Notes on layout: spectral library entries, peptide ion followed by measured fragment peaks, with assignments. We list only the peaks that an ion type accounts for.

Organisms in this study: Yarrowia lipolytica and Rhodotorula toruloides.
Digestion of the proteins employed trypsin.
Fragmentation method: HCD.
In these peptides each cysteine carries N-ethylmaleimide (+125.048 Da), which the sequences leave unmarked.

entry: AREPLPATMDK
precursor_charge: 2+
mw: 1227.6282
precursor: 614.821
masses: [1082.527, 567.324, 262.139, 147.112, 662.317, 967.499, 836.461, 605.816, 735.414, 393.179, 939.506, 129.101, 539.328, 494.228, 872.451, 818.449, 130.085, 357.188, 707.418, 808.470, 516.210, 211.118, 418.736, 644.311, 1001.499, 348.122, 270.145, 409.731, 565.264, 570.787, 329.192, 368.210, 244.128, 228.145, 983.489, 227.103, 252.134, 332.688, 340.158]
heights: [100, 78, 58, 55, 55, 50, 49, 46, 45, 33, 32, 30, 25, 23, 23, 21, 20, 18, 16, 16, 16, 16, 15, 9, 8, 8, 8, 7, 7, 7, 7, 7, 6, 6, 5, 5, 5, 4, 4]
ann: ["b10", "b5", "y2", "y1", "y6", "b9", "b8", "precursor-H2O^2+", "b7", "y3", "a9", "y1-H2O", "a5", "y4", "y8", "b8-H2O", "y1-NH3", "b3", "a7", "a8", "int(PATMD)", "b2-NH3", "b8^2+", "y6-H2O", "y9", "int(TMD)", "int(PAT)", "b8-H2O^2+", "y5", "y10-NH3^2+", "a3", "b7^2+", "y2-H2O", "b2", "y9-H2O", "int(EP)", "int(PAT-H2O)", "b6^2+", "b3-NH3"]
ID confidence: very strong, 99%